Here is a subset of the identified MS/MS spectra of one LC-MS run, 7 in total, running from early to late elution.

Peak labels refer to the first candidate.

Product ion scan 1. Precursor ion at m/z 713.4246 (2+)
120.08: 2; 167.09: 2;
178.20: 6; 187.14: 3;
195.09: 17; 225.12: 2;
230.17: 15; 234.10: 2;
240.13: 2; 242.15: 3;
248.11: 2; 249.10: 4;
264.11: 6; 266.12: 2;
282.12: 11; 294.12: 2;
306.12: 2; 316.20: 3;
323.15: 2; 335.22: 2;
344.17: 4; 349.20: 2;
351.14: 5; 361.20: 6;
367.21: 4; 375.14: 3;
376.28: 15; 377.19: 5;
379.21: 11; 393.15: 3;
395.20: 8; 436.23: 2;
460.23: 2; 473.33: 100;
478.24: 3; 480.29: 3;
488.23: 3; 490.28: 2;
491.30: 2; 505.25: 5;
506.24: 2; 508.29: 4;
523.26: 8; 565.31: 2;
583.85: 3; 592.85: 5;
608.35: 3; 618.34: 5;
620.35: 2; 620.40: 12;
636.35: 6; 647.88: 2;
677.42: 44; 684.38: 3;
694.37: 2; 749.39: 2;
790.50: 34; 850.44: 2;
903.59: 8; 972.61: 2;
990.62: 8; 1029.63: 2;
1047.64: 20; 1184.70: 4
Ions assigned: 473.33 -> y2, 677.42 -> y4, 790.50 -> y5, 1047.64 -> y8, 195.09 -> int(HG), 376.28 -> y1, 230.17 -> tag ion, 620.40 -> y3, 282.12 -> int(HGS), 379.21 -> b3, 990.62 -> y7, 395.20 -> int(HGSI), 523.26 -> b5, 903.59 -> y6, 264.11 -> int(HGS-18), 361.20 -> b3-18, 636.35 -> b6, 592.85 -> y9^2, 618.34 -> b6-18, 505.25 -> b5-18, 1184.70 -> y9, 242.15 -> b2, 583.85 -> y9-18^2, 608.35 -> a6, 167.09 -> int(HG-28), 225.12 -> b2-17, 436.23 -> b4, 972.61 -> y7-18, 647.88 -> y10-18^2, 506.24 -> b5-17, 266.12 -> int(QH), 120.08 -> immonium F, 323.15 -> int(QHG), 1029.63 -> y8-18
Candidate: LQHGSILGFPK(tmt) [0.99]

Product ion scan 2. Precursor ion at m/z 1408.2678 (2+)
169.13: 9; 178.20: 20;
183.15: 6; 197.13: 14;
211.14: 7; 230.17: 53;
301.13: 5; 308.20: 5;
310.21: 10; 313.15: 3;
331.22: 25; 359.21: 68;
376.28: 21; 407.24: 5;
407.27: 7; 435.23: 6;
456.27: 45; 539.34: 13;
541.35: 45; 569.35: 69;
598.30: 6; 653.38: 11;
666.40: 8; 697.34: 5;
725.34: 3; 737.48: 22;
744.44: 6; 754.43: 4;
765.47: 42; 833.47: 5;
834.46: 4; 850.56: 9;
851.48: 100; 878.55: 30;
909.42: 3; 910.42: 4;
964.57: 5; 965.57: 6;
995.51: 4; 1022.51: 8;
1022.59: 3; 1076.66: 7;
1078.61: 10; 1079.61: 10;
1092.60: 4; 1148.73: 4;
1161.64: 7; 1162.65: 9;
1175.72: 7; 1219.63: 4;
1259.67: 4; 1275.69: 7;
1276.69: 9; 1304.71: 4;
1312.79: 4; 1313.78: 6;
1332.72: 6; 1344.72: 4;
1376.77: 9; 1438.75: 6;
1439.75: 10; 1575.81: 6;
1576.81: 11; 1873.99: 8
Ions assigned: 851.48 -> y5, 569.35 -> b3, 359.21 -> b1, 230.17 -> tag ion, 456.27 -> b2, 541.35 -> a3, 765.47 -> b5, 878.55 -> b6, 331.22 -> a1, 737.48 -> a5, 376.28 -> y1, 197.13 -> int(PV), 539.34 -> y2, 1576.81 -> y12-64 isotope, 653.38 -> y3, 1439.75 -> y11-64 isotope, 1079.61 -> y8 isotope, 310.21 -> int(IPV), 1078.61 -> y8, 850.56 -> a6, 1276.69 -> y10-64 isotope, 1162.65 -> y9-64 isotope, 169.13 -> int(PV-28), 666.40 -> b4, 1161.64 -> y9-64, 211.14 -> int(PI), 1275.69 -> y10-64, 1175.72 -> b9, 407.27 -> int(PIPV), 1076.66 -> b8, 598.30 -> int(PTVHY), 183.15 -> int(PI-28), 435.23 -> int(PTVH), 1575.81 -> y12-64, 1438.75 -> y11-64, 1313.78 -> b10 isotope, 965.57 -> y6 isotope, 964.57 -> y6, 833.47 -> y5-18, 301.13 -> int(HY), 308.20 -> int(PIP), 834.46 -> y5-17, 1312.79 -> b10, 754.43 -> y4, 313.15 -> int(PTN)
Candidate: (tmt)-EPIPVLPTVHYNM(ox)GGIPTNYK(tmt) isolated at M+1 [0.99]

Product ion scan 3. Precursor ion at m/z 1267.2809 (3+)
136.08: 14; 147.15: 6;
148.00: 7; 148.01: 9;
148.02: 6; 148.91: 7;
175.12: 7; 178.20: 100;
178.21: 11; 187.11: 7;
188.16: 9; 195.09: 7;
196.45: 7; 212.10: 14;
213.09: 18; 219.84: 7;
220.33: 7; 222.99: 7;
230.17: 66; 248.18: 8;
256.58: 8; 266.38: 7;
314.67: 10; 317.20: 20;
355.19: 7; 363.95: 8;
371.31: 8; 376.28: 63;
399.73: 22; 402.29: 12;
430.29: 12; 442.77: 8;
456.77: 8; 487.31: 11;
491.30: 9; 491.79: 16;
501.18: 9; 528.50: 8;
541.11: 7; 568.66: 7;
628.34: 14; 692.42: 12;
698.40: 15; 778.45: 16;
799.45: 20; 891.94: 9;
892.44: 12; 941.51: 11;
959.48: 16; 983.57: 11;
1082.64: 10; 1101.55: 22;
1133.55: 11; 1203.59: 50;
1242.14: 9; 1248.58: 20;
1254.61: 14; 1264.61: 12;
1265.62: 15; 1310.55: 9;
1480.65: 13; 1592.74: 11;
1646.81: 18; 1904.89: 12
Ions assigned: 230.17 -> tag ion, 376.28 -> y1, 1203.59 -> y18^2, 1101.55 -> y7, 1248.58 -> b10, 799.45 -> b6, 317.20 -> b1, 959.48 -> b7, 778.45 -> y5, 1265.62 -> y8 isotope, 698.40 -> b5, 136.08 -> immonium Y, 1264.61 -> y8, 402.29 -> a2, 430.29 -> b2, 892.44 -> y13^2 isotope, 487.31 -> b3, 941.51 -> y6, 1133.55 -> b9, 1592.74 -> b14, 491.30 -> y2, 891.94 -> y13^2
Candidate: (tmt)-SLGPNTC(cam)SSN(deam)GSSLYFIHGPNLYC(cam)YSSIDK(tmt) isolated at M+2 [0.90]

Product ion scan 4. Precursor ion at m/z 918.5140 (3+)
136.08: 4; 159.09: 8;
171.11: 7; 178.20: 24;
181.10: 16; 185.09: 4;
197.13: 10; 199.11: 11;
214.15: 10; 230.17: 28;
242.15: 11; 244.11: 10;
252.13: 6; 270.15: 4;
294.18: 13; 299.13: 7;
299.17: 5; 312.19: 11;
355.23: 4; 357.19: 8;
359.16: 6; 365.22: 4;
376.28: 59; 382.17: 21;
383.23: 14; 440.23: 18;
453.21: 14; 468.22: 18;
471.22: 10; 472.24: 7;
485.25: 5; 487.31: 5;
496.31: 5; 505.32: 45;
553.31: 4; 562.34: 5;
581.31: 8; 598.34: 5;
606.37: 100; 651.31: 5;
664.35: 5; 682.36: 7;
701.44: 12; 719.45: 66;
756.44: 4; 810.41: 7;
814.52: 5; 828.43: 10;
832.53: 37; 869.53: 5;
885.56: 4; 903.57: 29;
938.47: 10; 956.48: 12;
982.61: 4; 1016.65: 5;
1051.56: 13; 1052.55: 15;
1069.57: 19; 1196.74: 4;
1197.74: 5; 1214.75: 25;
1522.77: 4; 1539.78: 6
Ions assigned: 606.37 -> y3, 719.45 -> y4, 376.28 -> y1, 505.32 -> y2, 832.53 -> y5, 903.57 -> y6, 230.17 -> tag ion, 1214.75 -> y9, 1069.57 -> b9, 468.22 -> b4-17, 181.10 -> int(PT-18), 1052.55 -> b9-17, 383.23 -> int(APTL), 294.18 -> int(PTL-18), 1051.56 -> b9-18, 956.48 -> b8, 701.44 -> y4-18, 199.11 -> int(PT), 242.15 -> b2, 312.19 -> int(PTL), 828.43 -> b7, 471.22 -> int(PSGGTA), 938.47 -> b8-18, 214.15 -> a2, 244.11 -> int(GW), 159.09 -> immonium W, 581.31 -> b5-17, 357.19 -> int(IGW), 682.36 -> b6-17, 171.11 -> int(IG), 810.41 -> b7-18, 472.24 -> int(LTEQ), 299.13 -> int(PSGG), 359.16 -> int(TEQ), 1539.78 -> b15, 252.13 -> int(TAP-18), 1197.74 -> y9-18 isotope, 485.25 -> b4, 1016.65 -> y7, 814.52 -> y5-18, 598.34 -> b5, 299.17 -> b3, 487.31 -> y2-18, 496.31 -> int(PTLAL), 885.56 -> y6-18, 270.15 -> int(TAP), 1196.74 -> y9-18, 185.09 -> int(PS)
Candidate: QIGWLTEQLPSGGTAPTLALLTEK(tmt) [0.99]

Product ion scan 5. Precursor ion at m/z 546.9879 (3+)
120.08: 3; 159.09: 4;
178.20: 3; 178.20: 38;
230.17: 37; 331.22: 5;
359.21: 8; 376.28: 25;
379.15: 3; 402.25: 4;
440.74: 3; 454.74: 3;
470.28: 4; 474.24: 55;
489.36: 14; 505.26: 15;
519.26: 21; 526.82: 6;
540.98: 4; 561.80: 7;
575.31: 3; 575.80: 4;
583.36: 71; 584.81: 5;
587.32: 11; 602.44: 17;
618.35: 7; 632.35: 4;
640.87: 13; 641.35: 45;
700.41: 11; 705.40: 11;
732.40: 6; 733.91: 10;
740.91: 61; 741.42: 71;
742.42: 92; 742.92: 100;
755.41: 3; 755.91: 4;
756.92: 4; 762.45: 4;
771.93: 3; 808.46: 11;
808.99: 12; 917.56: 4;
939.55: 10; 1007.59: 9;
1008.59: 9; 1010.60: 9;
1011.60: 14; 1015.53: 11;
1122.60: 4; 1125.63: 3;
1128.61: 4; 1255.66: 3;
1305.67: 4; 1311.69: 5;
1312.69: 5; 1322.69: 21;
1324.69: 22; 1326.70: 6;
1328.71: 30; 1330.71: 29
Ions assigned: 583.36 -> y7^2, 474.24 -> b2, 230.17 -> tag ion, 376.28 -> y1, 602.44 -> y3, 489.36 -> y2, 640.87 -> y8^2, 700.41 -> b4, 587.32 -> b3, 939.55 -> y5, 359.21 -> b1, 526.82 -> y6^2, 331.22 -> a1, 470.28 -> y5^2, 159.09 -> immonium W, 540.98 -> precursor-18^3
Candidate: (tmt)-EDLIWEILK(tmt) plus a sodium ion in place of a proton (+21.982 Da), site not determined [0.90]

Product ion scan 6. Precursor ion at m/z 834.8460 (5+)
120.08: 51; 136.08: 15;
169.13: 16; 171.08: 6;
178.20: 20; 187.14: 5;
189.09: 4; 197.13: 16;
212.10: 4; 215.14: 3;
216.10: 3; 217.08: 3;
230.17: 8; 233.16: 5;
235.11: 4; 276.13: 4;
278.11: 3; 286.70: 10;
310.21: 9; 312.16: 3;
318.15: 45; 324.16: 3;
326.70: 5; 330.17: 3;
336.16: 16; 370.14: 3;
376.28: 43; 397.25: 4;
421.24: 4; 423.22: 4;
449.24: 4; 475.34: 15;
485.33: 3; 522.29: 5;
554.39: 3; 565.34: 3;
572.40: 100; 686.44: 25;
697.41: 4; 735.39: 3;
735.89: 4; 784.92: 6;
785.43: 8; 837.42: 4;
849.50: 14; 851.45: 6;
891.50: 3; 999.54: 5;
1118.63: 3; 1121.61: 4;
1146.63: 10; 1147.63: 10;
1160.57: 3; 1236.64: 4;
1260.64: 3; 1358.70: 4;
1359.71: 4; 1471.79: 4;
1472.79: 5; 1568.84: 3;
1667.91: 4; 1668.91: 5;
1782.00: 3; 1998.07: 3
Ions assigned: 572.40 -> y3, 120.08 -> immonium F, 318.15 -> b3-18, 376.28 -> y1, 686.44 -> y4, 197.13 -> int(PV), 169.13 -> int(PV-28), 336.16 -> b3, 475.34 -> y2, 136.08 -> immonium Y, 849.50 -> y5, 286.70 -> y3^2, 310.21 -> int(LPV), 230.17 -> tag ion, 171.08 -> b2-18, 522.29 -> int(PPEVV), 187.14 -> int(LT-28), 449.24 -> b4, 189.09 -> b2, 1236.64 -> y9, 423.22 -> int(PPEV), 1121.61 -> y8, 276.13 -> int(FQ), 212.10 -> int(NP), 397.25 -> int(PVLS), 421.24 -> a4, 215.14 -> int(LT), 278.11 -> int(YN), 324.16 -> int(PPE), 330.17 -> int(LTD), 217.08 -> int(TD), 216.10 -> int(SQ), 554.39 -> y3-18, 312.16 -> int(LTD-18)
Candidate: STFLPVLSSVQNLAHPPEVVLTDFQTLDGSQYNPVK(tmt) [0.90]

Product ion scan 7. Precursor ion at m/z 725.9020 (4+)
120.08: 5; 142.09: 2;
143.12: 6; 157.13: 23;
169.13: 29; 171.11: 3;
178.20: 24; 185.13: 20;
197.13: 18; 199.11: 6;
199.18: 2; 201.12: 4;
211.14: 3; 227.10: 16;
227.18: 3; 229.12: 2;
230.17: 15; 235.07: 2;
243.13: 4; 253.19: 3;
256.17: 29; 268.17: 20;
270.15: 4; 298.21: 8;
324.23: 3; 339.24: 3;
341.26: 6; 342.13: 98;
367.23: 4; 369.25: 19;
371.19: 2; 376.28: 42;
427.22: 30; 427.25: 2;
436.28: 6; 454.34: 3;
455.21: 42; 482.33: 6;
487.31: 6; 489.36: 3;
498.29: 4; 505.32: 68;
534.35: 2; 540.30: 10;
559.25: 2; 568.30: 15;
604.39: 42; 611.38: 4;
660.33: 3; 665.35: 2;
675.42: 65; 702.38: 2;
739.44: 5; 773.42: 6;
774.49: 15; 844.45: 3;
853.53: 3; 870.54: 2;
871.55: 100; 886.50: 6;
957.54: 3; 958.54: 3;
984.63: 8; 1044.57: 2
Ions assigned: 871.55 -> y6, 342.13 -> int(PED), 505.32 -> y2, 675.42 -> y4, 604.39 -> y3, 376.28 -> y1, 455.21 -> int(IPED), 256.17 -> b3, 169.13 -> int(PV-28), 157.13 -> a2, 185.13 -> b2, 268.17 -> int(GIP), 369.25 -> b4, 197.13 -> int(PV), 227.10 -> int(PE), 568.30 -> int(PEDII), 774.49 -> y5, 230.17 -> tag ion, 298.21 -> int(IAL), 984.63 -> y7, 886.50 -> b8, 487.31 -> y2-18, 436.28 -> y6^2, 341.26 -> a4, 199.11 -> int(PE-28), 143.12 -> int(GI-28), 482.33 -> b5, 739.44 -> b7, 120.08 -> immonium F, 367.23 -> int(PVAV), 611.38 -> b6, 201.12 -> int(DI-28), 243.13 -> int(LE), 958.54 -> b9 isotope, 957.54 -> b9, 211.14 -> int(IP), 171.11 -> int(GI), 324.23 -> int(IIP), 853.53 -> y6-18, 227.18 -> int(LL), 454.34 -> a5, 235.07 -> int(SM(ox)), 1044.57 -> b10, 665.35 -> int(PEDIIP), 229.12 -> int(DI), 371.19 -> int(LEQ), 199.18 -> int(LL-28), 427.25 -> int(ALLE)
Candidate: AIALLEQFASM(ox)TGIPEDIIPVAVEK(tmt) [0.95]

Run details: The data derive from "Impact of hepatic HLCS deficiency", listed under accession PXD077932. Sample source (organism): Mus musculus. Sample conditions: run type: fraction series; material: liver; genotype: Hlcs floxed; time: 24 h fasted; tmt mix: eGFP-injected control and iCre-injected Hlcs liver knockout; fraction: 8. Protease used: trypsin. For these measurements the instrument was Orbitrap Fusion Lumos and fragmentation was done by HCD.